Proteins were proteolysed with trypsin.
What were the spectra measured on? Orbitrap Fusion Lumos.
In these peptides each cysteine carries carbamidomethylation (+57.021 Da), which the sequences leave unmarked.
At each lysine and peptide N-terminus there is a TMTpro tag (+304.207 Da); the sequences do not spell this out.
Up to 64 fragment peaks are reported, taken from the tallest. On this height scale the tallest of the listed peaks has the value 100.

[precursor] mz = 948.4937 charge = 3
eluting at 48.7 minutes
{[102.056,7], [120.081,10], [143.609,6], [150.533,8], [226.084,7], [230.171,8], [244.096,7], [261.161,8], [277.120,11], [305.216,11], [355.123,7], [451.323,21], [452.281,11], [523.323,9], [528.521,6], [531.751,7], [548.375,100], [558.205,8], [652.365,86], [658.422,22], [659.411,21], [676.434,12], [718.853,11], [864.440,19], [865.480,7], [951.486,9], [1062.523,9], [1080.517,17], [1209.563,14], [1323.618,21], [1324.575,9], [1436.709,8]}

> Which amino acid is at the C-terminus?
Lysine, i.e. K.

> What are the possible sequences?
FAEPDSEENILFEENVQPK
Estimated confidence: 99%

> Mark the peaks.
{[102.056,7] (E immonium), [120.081,10] (F immonium), [143.609,6] (none), [150.533,8] (none), [226.084,7] (none), [230.171,8] (none), [244.096,7] (none), [261.161,8] (internal LF), [277.120,11] (internal FE), [305.216,11] (whole tag), [355.123,7] (none), [451.323,21] (y1), [452.281,11] (b1), [523.323,9] (b2), [528.521,6] (none), [531.751,7] (none), [548.375,100] (y2), [558.205,8] (internal PDSEE), [652.365,86] (b3), [658.422,22] (y3-H2O), [659.411,21] (y3-NH3), [676.434,12] (y3), [718.853,11] (none), [864.440,19] (b5), [865.480,7] (none), [951.486,9] (b6), [1062.523,9] (b7-H2O), [1080.517,17] (b7), [1209.563,14] (b8), [1323.618,21] (b9), [1324.575,9] (none), [1436.709,8] (b10)}